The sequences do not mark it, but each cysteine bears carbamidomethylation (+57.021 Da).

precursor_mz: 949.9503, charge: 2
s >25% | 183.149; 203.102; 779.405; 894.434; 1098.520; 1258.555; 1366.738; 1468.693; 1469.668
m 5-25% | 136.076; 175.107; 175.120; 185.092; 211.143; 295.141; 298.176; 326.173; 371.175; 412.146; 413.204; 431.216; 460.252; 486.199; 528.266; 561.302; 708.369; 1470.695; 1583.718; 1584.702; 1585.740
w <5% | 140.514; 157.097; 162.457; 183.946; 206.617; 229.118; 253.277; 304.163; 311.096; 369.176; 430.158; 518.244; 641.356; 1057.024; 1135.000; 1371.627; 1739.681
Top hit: TTIDPICFGDAFTGVER
Certainty: almost certain
Molecular formula: C83H127N21O28S | Calculated mass: 1897.8880 Da | Intensity explained: 79% | Bond coverage: 13 of 16 | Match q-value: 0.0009 | Protein match: Vitellogenin (NEMVEDRAFT_v1g205229, A7S177) | Residues: 1062-1078 | Taxon: Nematostella vectensis | Precursor neutral mass: 1897.886 Da | Termini: one end was not made by the enzyme
Explained peaks:
- 1468.693: y13
- 1258.555: y11
- 779.405: y7
- 1098.520: y10
- 203.102: b2
- 183.149: internal PI-CO
- 894.434: y8
- 371.175: internal PIC
- 708.369: y6
- 185.092: b2-H2O
- 431.216: b4
- 460.252: y4
- 175.107: a2
- 1583.718: y14
- 175.120: y1
- 298.176: b3-H2O
- 528.266: b5
- 413.204: b4-H2O
- 211.143: internal PI
- 326.173: internal IDP
- 561.302: y5
- 641.356: b6
- 229.118: internal ID
- 518.244: internal PICF
- 1371.627: y12
- 157.097: internal GV
- 304.163: y2

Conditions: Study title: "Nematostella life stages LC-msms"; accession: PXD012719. Organism of origin: Nematostella vectensis. Peptides were produced with trypsin as the protease. The measurements were made on Q Exactive. Multiply charged fragments may be listed at their singly charged m/z, since the data were charge-deconvoluted.